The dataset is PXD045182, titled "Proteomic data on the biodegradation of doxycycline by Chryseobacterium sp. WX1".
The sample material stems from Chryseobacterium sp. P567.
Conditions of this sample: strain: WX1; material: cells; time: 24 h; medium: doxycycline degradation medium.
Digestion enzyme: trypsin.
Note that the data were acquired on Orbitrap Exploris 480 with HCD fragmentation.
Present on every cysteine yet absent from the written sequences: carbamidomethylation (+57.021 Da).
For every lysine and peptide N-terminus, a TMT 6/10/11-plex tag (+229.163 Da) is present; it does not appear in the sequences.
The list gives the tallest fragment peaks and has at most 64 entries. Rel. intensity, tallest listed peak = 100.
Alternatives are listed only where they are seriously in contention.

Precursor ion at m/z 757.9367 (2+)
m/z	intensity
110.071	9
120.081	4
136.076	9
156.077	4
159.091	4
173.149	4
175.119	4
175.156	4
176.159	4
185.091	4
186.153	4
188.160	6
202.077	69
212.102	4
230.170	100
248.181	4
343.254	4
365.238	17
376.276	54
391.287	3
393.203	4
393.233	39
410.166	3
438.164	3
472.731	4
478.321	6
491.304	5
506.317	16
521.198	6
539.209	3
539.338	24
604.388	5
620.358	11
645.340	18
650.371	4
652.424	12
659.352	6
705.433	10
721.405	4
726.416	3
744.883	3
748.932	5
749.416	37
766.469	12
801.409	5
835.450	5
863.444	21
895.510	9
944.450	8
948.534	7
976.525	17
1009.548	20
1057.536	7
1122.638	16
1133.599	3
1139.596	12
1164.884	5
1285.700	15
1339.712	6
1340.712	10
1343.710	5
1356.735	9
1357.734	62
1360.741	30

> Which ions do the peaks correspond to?
376.276 (y1) | 539.338 (y2) | 652.424 (y3) | 766.469 (y4) | 895.510 (y5) | 1009.548 (y6) | 1122.638 (y7) | 393.233 (b1) | 506.317 (b2) | 620.358 (b3) | 863.444 (b5) | 976.525 (b6) | 1139.596 (b7) | 365.238 (a1) | 478.321 (a2) | 835.450 (a5) | 948.534 (a6) | 748.932 (parent-H2O++) | 136.076 (Y immonium) | 230.170 (tag ion)

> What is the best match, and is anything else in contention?
1. YLNENLYK | 99%

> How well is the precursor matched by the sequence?
Theoretical m/z 757.9346; mass error +2.8 ppm.

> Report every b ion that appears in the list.
b1, b2, b3, b5, b6 and b7.